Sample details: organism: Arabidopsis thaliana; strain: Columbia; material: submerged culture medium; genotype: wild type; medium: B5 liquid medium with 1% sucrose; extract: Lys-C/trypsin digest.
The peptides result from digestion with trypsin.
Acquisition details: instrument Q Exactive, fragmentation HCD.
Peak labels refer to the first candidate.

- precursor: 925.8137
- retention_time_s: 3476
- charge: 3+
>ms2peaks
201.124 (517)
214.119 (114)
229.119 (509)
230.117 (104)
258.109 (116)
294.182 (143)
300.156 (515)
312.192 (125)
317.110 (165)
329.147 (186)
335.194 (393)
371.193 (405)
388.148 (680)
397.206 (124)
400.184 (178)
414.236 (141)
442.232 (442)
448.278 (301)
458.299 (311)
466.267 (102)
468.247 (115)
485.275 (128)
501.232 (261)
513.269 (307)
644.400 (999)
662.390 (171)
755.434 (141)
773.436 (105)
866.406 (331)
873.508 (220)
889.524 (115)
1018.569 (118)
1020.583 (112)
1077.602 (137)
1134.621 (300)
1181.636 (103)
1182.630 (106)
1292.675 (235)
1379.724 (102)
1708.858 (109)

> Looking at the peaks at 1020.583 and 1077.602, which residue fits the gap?
Gap: 57.019 | Match: glycine (G) | Residue mass: 57.021

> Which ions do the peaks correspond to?
- 335.19: y3
- 448.28: y4
- 644.40: y6
- 873.51: y8
- 1020.58: y9
- 1077.60: y10
- 1134.62: y11
- 1379.72: y14
- 1708.86: y18
- 229.12: b2
- 300.16: b3
- 371.19: b4
- 442.23: b5
- 513.27: b6
- 755.43: y7-17
- 201.12: a2
- 414.24: a5
- 485.28: a6
- 214.12: int AAA
- 230.12: int TQ
- 294.18: int PLT-18
- 312.19: int PLT

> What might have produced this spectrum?
DIAAAAPLTATAGASNSGTGGFTQPVLSTK (very high, 99%)

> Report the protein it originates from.
Flagellar hook-associated protein 1 (flgK, Q884Z2, Pseudomonas syringae), residues 438 to 467.